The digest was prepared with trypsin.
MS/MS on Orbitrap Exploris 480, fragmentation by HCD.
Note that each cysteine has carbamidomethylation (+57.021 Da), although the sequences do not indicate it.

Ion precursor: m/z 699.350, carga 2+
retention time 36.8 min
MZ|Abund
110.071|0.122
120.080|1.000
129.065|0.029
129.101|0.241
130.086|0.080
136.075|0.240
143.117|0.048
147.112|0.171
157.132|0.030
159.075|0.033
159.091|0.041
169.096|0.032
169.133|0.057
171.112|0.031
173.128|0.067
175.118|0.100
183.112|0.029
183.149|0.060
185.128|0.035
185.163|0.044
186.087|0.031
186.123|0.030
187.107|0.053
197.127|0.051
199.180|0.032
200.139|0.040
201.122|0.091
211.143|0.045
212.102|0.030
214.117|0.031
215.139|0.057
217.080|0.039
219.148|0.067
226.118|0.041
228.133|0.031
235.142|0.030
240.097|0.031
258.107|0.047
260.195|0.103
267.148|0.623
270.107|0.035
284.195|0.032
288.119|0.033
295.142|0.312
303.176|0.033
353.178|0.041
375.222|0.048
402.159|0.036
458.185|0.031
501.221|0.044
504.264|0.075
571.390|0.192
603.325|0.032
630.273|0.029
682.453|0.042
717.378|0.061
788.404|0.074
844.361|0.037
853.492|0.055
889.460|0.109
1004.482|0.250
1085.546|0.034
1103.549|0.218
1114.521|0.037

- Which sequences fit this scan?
  FFVDTANVEDIK (99%)

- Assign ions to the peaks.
  120.080 → immonium F
129.101 → y1-H2O
130.086 → y1-NH3
147.112 → y1
186.087 → int(AN)
186.123 → int(NV-CO)
214.117 → int(NV)
217.080 → int(DT)
260.195 → y2
267.148 → a2
270.107 → int(DTA-H2O)
288.119 → int(DTA)
295.142 → b2
375.222 → y3
402.159 → int(DTAN)
458.185 → int(NVED)
504.264 → y4
603.325 → y5
717.378 → y6
788.404 → y7
889.460 → y8
1004.482 → y9
1085.546 → y10-H2O
1103.549 → y10

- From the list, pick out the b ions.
  b2.

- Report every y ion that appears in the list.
  y1, y2, y3, y4, y5, y6, y7, y8, y9 and y10.